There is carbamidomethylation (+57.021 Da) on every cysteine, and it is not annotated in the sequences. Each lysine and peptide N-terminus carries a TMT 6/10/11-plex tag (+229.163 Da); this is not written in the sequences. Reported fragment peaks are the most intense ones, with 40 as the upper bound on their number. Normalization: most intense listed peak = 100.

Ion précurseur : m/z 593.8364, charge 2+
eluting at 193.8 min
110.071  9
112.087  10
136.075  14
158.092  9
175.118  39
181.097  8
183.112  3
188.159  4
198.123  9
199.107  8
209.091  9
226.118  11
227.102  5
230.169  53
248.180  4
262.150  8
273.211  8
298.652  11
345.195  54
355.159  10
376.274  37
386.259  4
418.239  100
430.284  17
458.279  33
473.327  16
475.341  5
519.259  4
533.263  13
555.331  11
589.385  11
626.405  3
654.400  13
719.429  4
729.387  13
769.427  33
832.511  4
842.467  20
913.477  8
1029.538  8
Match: DLPVDSGVR
Probability: 0.99
PTMs: only the fixed ones | Monoisotopic mass: 1185.6556 Da | Share of listed intensity explained: 67% | Bond coverage: 7 of 8 | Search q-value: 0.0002 | Measured neutral mass: 1185.658 Da | Residues whose order the peaks leave open: S6-G7
Ion assignments:
110.071  9 "unknown"
112.087  10 "imm R-NH3"
136.075  14 "unknown"
158.092  9 "y1-NH3"
175.118  39 "y1"
181.097  8 "unknown"
183.112  3 "unknown"
188.159  4 "unknown"
198.123  9 "unknown"
199.107  8 "unknown"
209.091  9 "unknown"
226.118  11 "unknown"
227.102  5 "unknown"
230.169  53 "intact tag"
248.180  4 "unknown"
262.150  8 "unknown"
273.211  8 "unknown"
298.652  11 "unknown"
345.195  54 "b1"
355.159  10 "unknown"
376.274  37 "unknown"
386.259  4 "unknown"
418.239  100 "y4"
430.284  17 "a2"
458.279  33 "b2"
473.327  16 "unknown"
475.341  5 "unknown"
519.259  4 "unknown"
533.263  13 "y5"
555.331  11 "b3"
589.385  11 "unknown"
626.405  3 "a4"
654.400  13 "b4"
719.429  4 "unknown"
729.387  13 "y7"
769.427  33 "b5"
832.511  4 "unknown"
842.467  20 "y8"
913.477  8 "b7"
1029.538  8 "unknown"

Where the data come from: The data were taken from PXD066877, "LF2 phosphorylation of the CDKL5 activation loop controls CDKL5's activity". Sample from Chlamydomonas reinhardtii. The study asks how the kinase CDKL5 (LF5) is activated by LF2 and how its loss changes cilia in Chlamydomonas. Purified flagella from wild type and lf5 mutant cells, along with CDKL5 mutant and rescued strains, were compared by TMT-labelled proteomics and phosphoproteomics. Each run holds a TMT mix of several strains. Sample conditions: method: TMT 6-plex, Q Exactive Plus. The peptides result from digestion with trypsin. Tandem mass spectra were obtained by HCD.